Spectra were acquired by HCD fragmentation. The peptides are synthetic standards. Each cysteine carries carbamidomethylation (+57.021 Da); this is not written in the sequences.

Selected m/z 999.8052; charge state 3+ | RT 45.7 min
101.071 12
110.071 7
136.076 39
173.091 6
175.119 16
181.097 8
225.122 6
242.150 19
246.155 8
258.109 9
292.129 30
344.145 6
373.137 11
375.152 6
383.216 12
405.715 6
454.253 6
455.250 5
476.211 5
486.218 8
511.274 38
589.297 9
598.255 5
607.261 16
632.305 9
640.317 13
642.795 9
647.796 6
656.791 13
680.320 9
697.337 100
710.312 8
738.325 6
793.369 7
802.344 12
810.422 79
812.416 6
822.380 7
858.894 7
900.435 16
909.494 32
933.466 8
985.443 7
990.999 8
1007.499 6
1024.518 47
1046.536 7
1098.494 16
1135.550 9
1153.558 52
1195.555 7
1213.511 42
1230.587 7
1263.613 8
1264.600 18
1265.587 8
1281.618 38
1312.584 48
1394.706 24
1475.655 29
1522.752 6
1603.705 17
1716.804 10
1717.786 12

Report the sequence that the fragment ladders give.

Taking the precursor at m/z 999.8052 with its charge of 3+, we get a neutral mass of 2996.394 Da.

y series, reading in from the C-terminus, initial value water plus a proton (19.018):
y1 175.119: +156.101 = R
y2 246.155: +71.036 = A
y3 383.216: +137.061 = H
y4 454.253: +71.037 = A
y5 511.274: +57.021 = G
y6 640.317: +129.043 = E
y7 697.337: +57.020 = G
y8 810.422: +113.085 = L/I
y9 909.494: +99.072 = V
y10 1024.518: +115.024 = D
y11 1153.558: +129.040 = E
y12 1281.618: +128.060 = Q
y13 1394.706: +113.088 = L/I
y14 1522.752: +128.046 = Q
Last y ion to whole peptide (MH+): 1474.65 = an unread stretch

b series (read from the N-terminus; start 1.007, a proton):
b2 173.091: +172.084 = possibly A + T
b4 375.152: +202.061 = possibly A + M, or D + S
b? 822.380: +447.228 = an unread stretch
b? 1098.494: +276.114 = possibly E + F
b? 1213.511: +115.017 = D
b? 1312.584: +99.073 = V
b? 1475.655: +163.071 = Y
b? 1603.705: +128.050 = Q
b? 1716.804: +113.099 = L/I

Together the steps give (172.084 Da)(202.061 Da)(447.228 Da)(276.114 Da)DVYQLQEDVLGEGAHAR, with each open stretch written as its mass. Any L could be I.

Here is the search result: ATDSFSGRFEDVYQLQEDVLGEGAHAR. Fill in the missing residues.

AT weighs 172.085, for the gap of 172.084.
DS weighs 202.059, for the gap of 202.061.
FSGR weighs 447.223, for the gap of 447.228.
FE weighs 276.111, for the gap of 276.114.
Total: 2996.390 Da calculated, 2996.394 Da from the precursor.

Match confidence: confident
Fragment annotation:
697.337 → y7
810.422 → y8
1153.558 → y11
1312.584 → b12
1024.518 → y10
1213.511 → b11
136.076 → imm(Y)
1281.618 → y12
511.274 → y5
909.494 → y9
292.129 → internal YQ
1475.655 → b13
1394.706 → y13
242.150 → internal QL
1264.600 → y12-NH3
1603.705 → b14
1098.494 → b10
607.261 → b11++
175.119 → y1
656.791 → b12++
640.317 → y6
383.216 → y3
101.071 → imm(Q)
373.137 → internal QED
1716.804 → b15
258.109 → internal QE
680.320 → y7-NH3
1135.550 → y11-H2O
632.305 → y12-H2O++
246.155 → y2
1263.613 → y12-H2O
486.218 → internal LQED
110.071 → imm(H)
822.380 → b8
858.894 → b15++
173.091 → b2
405.715 → y8++
647.796 → b12-H2O++
375.152 → b4
454.253 → y4
1522.752 → y14
344.145 → internal EDV
738.325 → b13++
1007.499 → y10-NH3
455.250 → y9++
598.255 → b11-H2O++